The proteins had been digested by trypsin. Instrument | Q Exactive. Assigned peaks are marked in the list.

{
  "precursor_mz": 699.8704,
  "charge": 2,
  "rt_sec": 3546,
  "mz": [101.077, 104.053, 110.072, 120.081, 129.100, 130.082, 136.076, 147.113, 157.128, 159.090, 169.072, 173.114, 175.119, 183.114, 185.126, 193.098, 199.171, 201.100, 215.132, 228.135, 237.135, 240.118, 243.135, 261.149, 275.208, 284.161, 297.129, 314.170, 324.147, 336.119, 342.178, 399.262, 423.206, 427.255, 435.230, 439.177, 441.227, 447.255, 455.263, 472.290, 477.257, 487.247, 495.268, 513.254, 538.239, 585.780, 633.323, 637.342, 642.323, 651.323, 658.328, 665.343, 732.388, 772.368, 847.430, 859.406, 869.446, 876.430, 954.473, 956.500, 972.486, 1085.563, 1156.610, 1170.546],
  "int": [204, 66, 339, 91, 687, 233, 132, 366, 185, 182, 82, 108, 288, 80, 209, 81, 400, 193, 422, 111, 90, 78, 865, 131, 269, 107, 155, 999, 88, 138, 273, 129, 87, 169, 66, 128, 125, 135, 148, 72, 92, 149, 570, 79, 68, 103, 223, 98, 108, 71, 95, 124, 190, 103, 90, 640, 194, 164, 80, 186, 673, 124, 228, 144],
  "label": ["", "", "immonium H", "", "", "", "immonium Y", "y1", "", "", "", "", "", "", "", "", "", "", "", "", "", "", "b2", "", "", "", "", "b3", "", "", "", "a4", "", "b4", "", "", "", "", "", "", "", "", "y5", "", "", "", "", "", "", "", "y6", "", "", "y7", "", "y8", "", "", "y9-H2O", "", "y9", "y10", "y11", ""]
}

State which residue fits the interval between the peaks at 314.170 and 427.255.
With a residue mass of 113.084, leucine or isoleucine (L/I) matches the gap of 113.085.

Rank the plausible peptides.
IEAIISNYPGGHK
Match confidence: 99%

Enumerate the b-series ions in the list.
b2, b3 and b4.

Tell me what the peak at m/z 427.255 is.
Peak m/z 427.255 -> b4: the first 4 residues (IEAI), charge 1+.

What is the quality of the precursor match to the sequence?
The mass error is -2.9 ppm, as the calculated m/z is 699.8724.